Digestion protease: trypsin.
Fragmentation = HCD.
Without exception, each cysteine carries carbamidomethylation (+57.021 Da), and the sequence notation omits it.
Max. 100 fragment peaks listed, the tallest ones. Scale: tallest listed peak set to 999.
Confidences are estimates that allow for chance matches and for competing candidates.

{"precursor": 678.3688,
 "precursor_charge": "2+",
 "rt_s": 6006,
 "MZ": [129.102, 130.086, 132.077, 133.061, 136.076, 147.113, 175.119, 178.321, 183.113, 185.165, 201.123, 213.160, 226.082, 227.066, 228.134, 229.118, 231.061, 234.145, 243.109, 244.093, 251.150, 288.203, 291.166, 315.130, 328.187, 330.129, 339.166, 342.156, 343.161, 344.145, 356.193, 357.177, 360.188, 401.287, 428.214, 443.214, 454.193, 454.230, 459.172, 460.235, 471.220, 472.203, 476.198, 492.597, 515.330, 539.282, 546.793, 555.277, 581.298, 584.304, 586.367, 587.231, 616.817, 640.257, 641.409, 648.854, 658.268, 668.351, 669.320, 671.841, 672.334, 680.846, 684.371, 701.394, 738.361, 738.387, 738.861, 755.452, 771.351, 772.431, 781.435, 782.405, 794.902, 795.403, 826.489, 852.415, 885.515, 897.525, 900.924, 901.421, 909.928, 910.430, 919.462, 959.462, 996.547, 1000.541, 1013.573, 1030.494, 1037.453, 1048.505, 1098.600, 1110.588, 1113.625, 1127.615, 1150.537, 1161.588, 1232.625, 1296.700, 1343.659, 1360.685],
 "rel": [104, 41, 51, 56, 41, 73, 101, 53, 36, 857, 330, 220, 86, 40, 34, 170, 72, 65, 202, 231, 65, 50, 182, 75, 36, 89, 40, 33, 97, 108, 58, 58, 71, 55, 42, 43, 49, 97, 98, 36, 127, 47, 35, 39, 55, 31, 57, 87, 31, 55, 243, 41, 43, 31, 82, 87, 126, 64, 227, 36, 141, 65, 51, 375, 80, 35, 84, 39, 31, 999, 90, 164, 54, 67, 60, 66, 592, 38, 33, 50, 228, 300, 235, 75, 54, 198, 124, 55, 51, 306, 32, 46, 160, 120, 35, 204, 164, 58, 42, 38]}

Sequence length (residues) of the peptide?
12 residues.

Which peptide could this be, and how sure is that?
DINQLADANLLR, 99%

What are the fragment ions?
mz,ion
175.12,y1
201.12,a2
229.12,b2
288.20,y2
343.16,b3
356.19,internal-INQ
401.29,y3
428.21,internal-QLAD
454.19,b4-17
471.22,b4
515.33,y4
584.30,b5
586.37,y5
684.37,y6-17
701.39,y6
772.43,y7
885.52,y8
996.55,y9-17
1013.57,y9
1110.59,y10-17
1127.62,y10
Looks chimeric with: IVDDLDQAIEHINTYGSK, charge 3, m/z 677.67; its peaks: y1 147.11, b2 213.16, y2 234.15, y3 291.17, b3 328.19, b4 443.21, y4 454.23, y5 555.28, y6 669.32, y7 782.41, y8 919.46, y9 1048.51, y10 1161.59, y11 1232.63, y12 1360.69